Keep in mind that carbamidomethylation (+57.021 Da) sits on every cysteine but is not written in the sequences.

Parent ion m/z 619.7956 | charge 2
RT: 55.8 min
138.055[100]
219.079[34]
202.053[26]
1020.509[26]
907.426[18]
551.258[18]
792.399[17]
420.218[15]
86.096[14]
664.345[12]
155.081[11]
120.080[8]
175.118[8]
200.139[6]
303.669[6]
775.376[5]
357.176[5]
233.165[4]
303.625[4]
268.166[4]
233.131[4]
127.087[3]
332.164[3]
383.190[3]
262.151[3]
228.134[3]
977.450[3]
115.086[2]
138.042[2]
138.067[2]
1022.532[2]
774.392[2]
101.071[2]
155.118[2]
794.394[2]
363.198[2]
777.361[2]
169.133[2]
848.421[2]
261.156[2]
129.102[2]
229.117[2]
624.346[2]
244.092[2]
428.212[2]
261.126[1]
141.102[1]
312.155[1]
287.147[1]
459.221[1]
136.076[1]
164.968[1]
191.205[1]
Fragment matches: 175.118: y1 +R, 262.151: y2 +S, 363.198: y3 +T, 420.218: y4 +G, 551.258: y5 +M, 664.345: y6 +L, 792.399: y7 +Q, 907.426: y8 +D, 1020.509: y9 +L, 219.079: b2 +AM(+15.99), 332.164: b3 +L, 977.450: b9, 774.392: y7-H2O, 775.376: y7-NH3, 155.081: b2-CH4SO, 268.166: b3-CH4SO, 383.190: b4-CH4SO, 229.117: int(LD), 233.131: int(M(+15.99)L-CO), 244.092: int(DQ), 261.126: int(M(+15.99)L), 357.176: int(LDQ), 86.096: immonium L/I, 101.071: immonium Q
What it could be:
  AM(+15.99)LDQLMGTSR (0.99)
Mods: oxidation on M2
Elemental formula: C49H87N15O18S2
Calculated monoisotopic mass: 1237.5795 Da
From protein: Putative RNA-binding protein Luc7-like 2 (LUC7L2, Q9Y383)
Residues: 9-19
Observed mass: 1237.577 Da

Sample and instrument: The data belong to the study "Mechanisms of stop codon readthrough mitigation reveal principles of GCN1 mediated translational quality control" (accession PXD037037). Species listed for the study: Caenorhabditis elegans and Homo sapiens. Protease used: trypsin. Instrument used: Q Exactive HF. Fragmentation used: HCD.